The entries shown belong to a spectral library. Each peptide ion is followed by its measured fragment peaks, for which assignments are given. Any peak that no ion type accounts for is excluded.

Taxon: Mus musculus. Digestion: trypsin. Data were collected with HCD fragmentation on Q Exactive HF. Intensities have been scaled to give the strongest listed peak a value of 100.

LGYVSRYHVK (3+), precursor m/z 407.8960
(110.071, 43)(Imm-H) (112.088, 5)(Imm-R-NH3) (129.102, 75)(y1-H2O) (130.086, 55)(y1-NH3) (136.076, 64)(Imm-Y)
(143.118, 19)(a2) (147.113, 92)(y1) (171.113, 13)(b2) (193.097, 37)(int(GY-CO)) (221.092, 23)(int(GY))
(246.181, 37)(y2) (320.161, 9)(int(GYV)) (395.220, 6)(y6^2) (444.755, 20)(y7^2) (526.292, 26)(y8^2)
(546.296, 11)(y4) (554.799, 100)(y9^2) (772.403, 7)(y6-NH3) (789.441, 22)(y6) (888.496, 15)(y7)
P(correct): 99%

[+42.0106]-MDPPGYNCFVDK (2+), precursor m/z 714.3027
(104.053, 12)(Imm-M) (120.081, 51)(Imm-F) (129.102, 35)(y1-H2O) (130.086, 26)(y1-NH3) (136.075, 20)(Imm-Y)
(146.063, 18)(a1) (147.113, 50)(y1) (155.081, 7)(int(PG)) (174.058, 25)(b1) (185.092, 36)(int(DP-CO))
(213.088, 13)(int(DP)) (262.140, 25)(y2) (289.086, 11)(b2) (361.207, 8)(y3) (508.275, 6)(y4)
(521.737, 47)(y9^2) (570.262, 100)(y10^2) (725.329, 12)(y6) (888.393, 8)(y7) (945.410, 23)(y8)
(1042.466, 73)(y9) (1139.521, 15)(y10)
P(correct): 99%